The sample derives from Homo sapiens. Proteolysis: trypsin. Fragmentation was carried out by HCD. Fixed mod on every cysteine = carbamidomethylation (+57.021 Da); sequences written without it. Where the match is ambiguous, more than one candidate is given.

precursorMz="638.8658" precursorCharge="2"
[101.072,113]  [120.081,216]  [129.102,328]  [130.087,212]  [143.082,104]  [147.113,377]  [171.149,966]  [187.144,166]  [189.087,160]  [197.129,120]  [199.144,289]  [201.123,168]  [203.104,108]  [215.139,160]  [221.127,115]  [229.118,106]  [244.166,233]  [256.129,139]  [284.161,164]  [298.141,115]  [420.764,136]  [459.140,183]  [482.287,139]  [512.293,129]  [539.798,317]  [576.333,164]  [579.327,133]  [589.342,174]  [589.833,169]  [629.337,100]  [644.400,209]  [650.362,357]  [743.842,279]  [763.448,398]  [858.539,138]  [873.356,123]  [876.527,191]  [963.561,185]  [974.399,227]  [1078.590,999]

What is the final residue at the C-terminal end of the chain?
Residue: lysine (K).

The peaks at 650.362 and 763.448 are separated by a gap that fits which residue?
A residue mass of 113.084, that of leucine or isoleucine (L/I), matches the observed gap of 113.086.

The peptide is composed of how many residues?
11 residues.

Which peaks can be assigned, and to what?
147.113 y1 +K | 579.327 y4 +FRE | 650.362 y5 +A | 763.448 y6 +L | 876.527 y7 +I | 963.561 y8 +S | 482.287 y8^2+ | 1078.590 y9 +N[Deamidated] | 539.798 y9^2+ | 199.144 b2 +VV | 129.102 y1-18 | 130.087 y1-17 | 171.149 a2 | 201.123 int. SI | 120.081 imm. F

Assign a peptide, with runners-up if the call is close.
VVN[Deamidated]SILAFREK (0.99)

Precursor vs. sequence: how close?
Compared with the calculated m/z (638.8666), the error amounts to -1.3 ppm.